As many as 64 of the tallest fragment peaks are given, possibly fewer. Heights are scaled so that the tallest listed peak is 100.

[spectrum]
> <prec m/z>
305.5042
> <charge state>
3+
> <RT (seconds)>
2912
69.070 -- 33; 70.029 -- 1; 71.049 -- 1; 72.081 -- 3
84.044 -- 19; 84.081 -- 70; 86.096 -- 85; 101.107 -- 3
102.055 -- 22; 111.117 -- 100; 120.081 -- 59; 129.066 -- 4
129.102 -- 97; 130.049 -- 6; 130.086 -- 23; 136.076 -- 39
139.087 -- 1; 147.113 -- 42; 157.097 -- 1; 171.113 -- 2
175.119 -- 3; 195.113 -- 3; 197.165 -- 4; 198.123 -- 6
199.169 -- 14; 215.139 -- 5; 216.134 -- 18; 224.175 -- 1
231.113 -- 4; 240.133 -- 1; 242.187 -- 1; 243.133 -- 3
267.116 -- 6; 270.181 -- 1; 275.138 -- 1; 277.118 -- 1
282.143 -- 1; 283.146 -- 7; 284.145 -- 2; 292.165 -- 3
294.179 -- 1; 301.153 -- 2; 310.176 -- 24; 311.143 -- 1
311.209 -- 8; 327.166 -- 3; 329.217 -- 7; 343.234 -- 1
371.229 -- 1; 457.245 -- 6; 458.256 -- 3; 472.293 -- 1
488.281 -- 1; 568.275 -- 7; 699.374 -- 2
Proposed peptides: {"SKIEFYK": "99%"}
Modifications: none
Formula: C44H67N9O12
Calculated monoisotopic mass: 913.4909 Da
Explained intensity: 73%
Protein's organism: Helicobacter pylori
Fragment annotation: 147.113 -> y1, 310.176 -> y2, 457.245 -> y3, 699.374 -> y5, 216.134 -> b2, 329.217 -> b3, 458.256 -> b4, 129.102 -> y1-18, 130.086 -> y1-17, 292.165 -> y2-18, 568.275 -> y4-18, 198.123 -> b2-18, 311.209 -> b3-18, 215.139 -> int IE-28, 242.187 -> int KI, 243.133 -> int IE, 277.118 -> int EF, 371.229 -> int KIE, 84.044 -> immonium E-18, 84.081 -> immonium K-17, 86.096 -> immonium L/I, 101.107 -> immonium K, 102.055 -> immonium E, 120.081 -> immonium F, 136.076 -> immonium Y

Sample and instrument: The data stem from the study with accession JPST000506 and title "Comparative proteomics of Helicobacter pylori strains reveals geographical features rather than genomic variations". Sample conditions: organism: Helicobacter pylori. Enzymatic digestion was performed using trypsin.